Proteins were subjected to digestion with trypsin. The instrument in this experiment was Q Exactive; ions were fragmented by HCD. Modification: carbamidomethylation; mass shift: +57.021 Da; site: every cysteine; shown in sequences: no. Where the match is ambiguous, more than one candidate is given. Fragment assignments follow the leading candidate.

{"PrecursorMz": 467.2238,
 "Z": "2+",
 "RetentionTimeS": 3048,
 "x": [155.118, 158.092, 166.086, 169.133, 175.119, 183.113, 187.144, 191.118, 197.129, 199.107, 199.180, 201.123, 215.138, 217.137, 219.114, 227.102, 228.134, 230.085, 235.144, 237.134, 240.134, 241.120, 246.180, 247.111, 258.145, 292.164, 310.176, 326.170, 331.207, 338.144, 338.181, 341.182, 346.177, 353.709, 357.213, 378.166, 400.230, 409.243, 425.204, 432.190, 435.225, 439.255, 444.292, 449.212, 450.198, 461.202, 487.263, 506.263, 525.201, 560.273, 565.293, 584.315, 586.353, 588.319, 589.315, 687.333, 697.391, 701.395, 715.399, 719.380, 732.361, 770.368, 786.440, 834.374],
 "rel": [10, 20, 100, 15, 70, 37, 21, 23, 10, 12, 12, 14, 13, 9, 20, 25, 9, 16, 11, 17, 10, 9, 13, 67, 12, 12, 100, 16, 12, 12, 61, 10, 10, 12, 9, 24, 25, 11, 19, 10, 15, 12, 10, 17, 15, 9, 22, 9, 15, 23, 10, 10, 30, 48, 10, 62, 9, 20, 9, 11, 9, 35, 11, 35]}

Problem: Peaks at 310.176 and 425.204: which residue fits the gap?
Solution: The match is aspartate (D): gap 115.028, residue mass 115.027.

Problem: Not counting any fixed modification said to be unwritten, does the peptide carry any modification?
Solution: Yes, this peptide has oxidation on M2.

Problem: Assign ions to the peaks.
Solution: 310.176 is y2 +YK | 425.204 is y3 +D | 687.333 is y5 +VY | 834.374 is y6 +M(ox) | 247.111 is b2 +VM(ox) | 346.177 is b3 +V | 292.164 is y2-H2O | 770.368 is y6-CH4SO | 183.113 is b2-CH4SO | 560.273 is b5-CH4SO | 219.114 is a2 | 435.225 is precursor-CH4SO 2+ | 378.166 is int VYD | 525.201 is int M(ox)VYD

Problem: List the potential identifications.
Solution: VM(ox)VYDYK [very high]

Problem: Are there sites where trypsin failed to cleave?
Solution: None present.